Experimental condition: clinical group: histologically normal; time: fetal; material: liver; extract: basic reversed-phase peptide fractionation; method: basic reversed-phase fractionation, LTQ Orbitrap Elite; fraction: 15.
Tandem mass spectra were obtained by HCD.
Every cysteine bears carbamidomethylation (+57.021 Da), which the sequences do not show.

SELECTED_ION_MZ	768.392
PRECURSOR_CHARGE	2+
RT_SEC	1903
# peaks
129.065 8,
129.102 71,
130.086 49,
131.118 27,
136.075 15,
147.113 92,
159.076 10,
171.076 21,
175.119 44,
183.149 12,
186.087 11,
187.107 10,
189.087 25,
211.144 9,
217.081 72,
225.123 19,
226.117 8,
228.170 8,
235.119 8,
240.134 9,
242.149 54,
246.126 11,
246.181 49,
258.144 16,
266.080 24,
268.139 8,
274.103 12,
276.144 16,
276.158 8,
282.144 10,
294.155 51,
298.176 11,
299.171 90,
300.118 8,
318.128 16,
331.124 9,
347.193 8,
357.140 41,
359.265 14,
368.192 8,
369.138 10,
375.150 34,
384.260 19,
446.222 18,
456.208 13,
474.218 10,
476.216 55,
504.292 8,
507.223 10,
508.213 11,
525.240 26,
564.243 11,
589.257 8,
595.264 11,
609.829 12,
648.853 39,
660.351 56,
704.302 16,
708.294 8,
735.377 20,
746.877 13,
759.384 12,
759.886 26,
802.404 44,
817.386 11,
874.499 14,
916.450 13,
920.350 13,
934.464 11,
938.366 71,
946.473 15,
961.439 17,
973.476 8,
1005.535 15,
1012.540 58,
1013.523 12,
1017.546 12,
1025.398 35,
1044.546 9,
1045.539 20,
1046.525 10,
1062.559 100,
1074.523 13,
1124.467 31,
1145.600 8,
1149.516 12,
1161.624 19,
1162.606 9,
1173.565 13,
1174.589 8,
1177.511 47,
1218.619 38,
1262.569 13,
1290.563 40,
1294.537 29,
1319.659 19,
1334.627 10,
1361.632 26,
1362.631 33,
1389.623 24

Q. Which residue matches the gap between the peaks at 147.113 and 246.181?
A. A gap of 99.068 fits valine (V), residue mass 99.068.

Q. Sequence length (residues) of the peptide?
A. The peptide is 14 residues long.

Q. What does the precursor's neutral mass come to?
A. 1534.769 Da = 2 × (m/z − 1.00728).

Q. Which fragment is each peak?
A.
147.113 y1 +K
246.181 y2 +V
359.265 y3 +L
874.499 y7
1005.535 y8 +M
1062.559 y9 +G
1161.624 y10 +V
609.829 y11++ +G
660.351 y12++ +T
217.081 b2 +TD
318.128 b3 +T
375.150 b4 +G
474.218 b5 +V
1177.511 b11
589.257 b11++
129.102 y1-H2O
130.086 y1-NH3
228.170 y2-H2O
1044.546 y9-H2O
1045.539 y9-NH3
300.118 b3-H2O
357.140 b4-H2O
456.208 b5-H2O
189.087 a2
446.222 a5
1149.516 a11
759.384 p-H2O++
240.134 int. TGV-H2O
258.144 int. TGV
274.103 int. DTG

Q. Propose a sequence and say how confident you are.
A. TDTGVGMTREELVK [secure]